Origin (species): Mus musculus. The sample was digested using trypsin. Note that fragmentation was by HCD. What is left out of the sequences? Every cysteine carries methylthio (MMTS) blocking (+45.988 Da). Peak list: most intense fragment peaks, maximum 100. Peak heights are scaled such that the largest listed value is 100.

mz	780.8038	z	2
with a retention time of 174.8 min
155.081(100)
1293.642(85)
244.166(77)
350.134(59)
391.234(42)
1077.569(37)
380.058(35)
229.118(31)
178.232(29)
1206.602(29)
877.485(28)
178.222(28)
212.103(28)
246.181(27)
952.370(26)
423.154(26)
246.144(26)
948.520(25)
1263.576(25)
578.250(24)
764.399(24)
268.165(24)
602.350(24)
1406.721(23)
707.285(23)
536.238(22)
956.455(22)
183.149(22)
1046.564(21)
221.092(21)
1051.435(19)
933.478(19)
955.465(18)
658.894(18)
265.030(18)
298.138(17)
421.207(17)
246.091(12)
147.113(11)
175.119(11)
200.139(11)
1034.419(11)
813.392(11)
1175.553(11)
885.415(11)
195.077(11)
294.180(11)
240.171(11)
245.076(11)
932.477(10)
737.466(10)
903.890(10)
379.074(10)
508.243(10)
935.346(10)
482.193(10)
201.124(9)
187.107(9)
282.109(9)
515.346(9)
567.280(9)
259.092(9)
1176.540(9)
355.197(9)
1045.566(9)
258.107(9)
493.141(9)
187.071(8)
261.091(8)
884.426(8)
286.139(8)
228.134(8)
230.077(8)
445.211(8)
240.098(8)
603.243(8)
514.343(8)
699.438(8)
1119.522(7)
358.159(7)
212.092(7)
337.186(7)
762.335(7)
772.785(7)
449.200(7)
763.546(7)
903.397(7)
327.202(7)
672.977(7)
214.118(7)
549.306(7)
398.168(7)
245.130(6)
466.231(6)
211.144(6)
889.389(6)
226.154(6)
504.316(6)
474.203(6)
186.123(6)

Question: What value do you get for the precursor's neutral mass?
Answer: 1559.593 Da, where the mass equals 2 times (m/z − 1.00728).

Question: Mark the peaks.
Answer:
  246.144 y2
  221.092 b2
  350.134 b3
  449.200 b4
  578.250 b5
  707.285 b6
  952.370 b8
  1051.435 b9
  228.134 y2-H2O
  229.118 y2-NH3
  493.141 y4-NH3
  935.346 b8-NH3
  1034.419 b9-NH3
  421.207 a4

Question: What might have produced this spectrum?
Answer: YGEVEEMNVCDNL
Probability correct: 0.99
Close rivals: none in contention

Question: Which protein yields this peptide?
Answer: Splicing factor U2AF 35 kDa subunit (U2af1, Q9D883), residues 93 to 105.

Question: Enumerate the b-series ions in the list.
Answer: b2, b3, b4, b5, b6, b8 and b9.

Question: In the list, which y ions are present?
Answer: y2.

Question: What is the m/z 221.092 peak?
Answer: The ion b2 gives the peak at m/z 221.092; it corresponds to the first 2 residues (YG), charge 1+.